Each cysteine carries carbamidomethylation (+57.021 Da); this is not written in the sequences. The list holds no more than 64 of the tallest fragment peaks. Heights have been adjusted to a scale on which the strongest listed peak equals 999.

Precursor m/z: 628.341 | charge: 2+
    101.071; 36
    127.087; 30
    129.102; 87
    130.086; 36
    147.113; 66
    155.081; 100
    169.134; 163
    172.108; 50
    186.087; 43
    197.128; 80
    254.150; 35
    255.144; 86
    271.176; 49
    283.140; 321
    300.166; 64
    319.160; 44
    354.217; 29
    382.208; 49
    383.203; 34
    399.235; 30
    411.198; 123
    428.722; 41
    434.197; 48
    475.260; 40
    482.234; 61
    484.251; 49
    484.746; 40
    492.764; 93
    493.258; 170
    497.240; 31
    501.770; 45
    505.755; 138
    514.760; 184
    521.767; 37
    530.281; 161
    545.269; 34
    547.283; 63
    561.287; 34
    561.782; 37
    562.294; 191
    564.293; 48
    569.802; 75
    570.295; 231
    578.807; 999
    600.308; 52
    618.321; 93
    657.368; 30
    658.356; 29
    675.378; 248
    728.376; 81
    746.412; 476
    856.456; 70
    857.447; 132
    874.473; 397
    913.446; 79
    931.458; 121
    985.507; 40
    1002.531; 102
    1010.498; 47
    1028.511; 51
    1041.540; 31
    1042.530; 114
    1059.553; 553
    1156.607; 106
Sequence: VPGQQALSRGDK - very high, 99%
Modified residues: none | Molecular formula: C52H90N18O18 | Theoretical neutral mass: 1254.6680 Da | Intensity explained: 78% | Backbone bonds with an ion: 10 of 11 | Neutral mass: 1254.667 Da | Order not shown by the fragments: G10-D11
Peaks accounted for:
    101.071; 36 <imm Q>
    127.087; 30 <internal-PG-CO>
    129.102; 87 <y1-H2O>
    130.086; 36 <y1-NH3>
    147.113; 66 <y1>
    155.081; 100 <internal-PG>
    169.134; 163 <a2>
    172.108; 50 <n/a>
    186.087; 43 <internal-GQ>
    197.128; 80 <b2>
    254.150; 35 <b3>
    255.144; 86 <n/a>
    271.176; 49 <n/a>
    283.140; 321 <internal-PGQ>
    300.166; 64 <n/a>
    319.160; 44 <y3>
    354.217; 29 <n/a>
    382.208; 49 <b4>
    383.203; 34 <n/a>
    399.235; 30 <n/a>
    411.198; 123 <internal-PGQQ>
    428.722; 41 <n/a>
    434.197; 48 <n/a>
    475.260; 40 <y4>
    482.234; 61 <internal-PGQQA>
    484.251; 49 <n/a>
    484.746; 40 <n/a>
    492.764; 93 <y9-H2O++>
    493.258; 170 <y9-NH3++>
    497.240; 31 <n/a>
    501.770; 45 <y9++>
    505.755; 138 <n/a>
    514.760; 184 <n/a>
    521.767; 37 <y10-NH3++>
    530.281; 161 <y10++>
    545.269; 34 <y5-NH3>
    547.283; 63 <n/a>
    561.287; 34 <n/a>
    561.782; 37 <n/a>
    562.294; 191 <y5>
    564.293; 48 <n/a>
    569.802; 75 <y11-H2O++>
    570.295; 231 <y11-NH3++>
    578.807; 999 <y11++>
    600.308; 52 <n/a>
    618.321; 93 <n/a>
    657.368; 30 <y6-H2O>
    658.356; 29 <y6-NH3>
    675.378; 248 <y6>
    728.376; 81 <n/a>
    746.412; 476 <y7>
    856.456; 70 <y8-H2O>
    857.447; 132 <y8-NH3>
    874.473; 397 <y8>
    913.446; 79 <n/a>
    931.458; 121 <n/a>
    985.507; 40 <y9-NH3>
    1002.531; 102 <y9>
    1010.498; 47 <n/a>
    1028.511; 51 <n/a>
    1041.540; 31 <y10-H2O>
    1042.530; 114 <y10-NH3>
    1059.553; 553 <y10>
    1156.607; 106 <y11>

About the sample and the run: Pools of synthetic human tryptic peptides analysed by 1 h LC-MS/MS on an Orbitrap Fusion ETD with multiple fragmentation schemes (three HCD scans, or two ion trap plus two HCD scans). The sample: run type: standard. The fragmentation method was HCD. These are synthetic peptides, not a digest.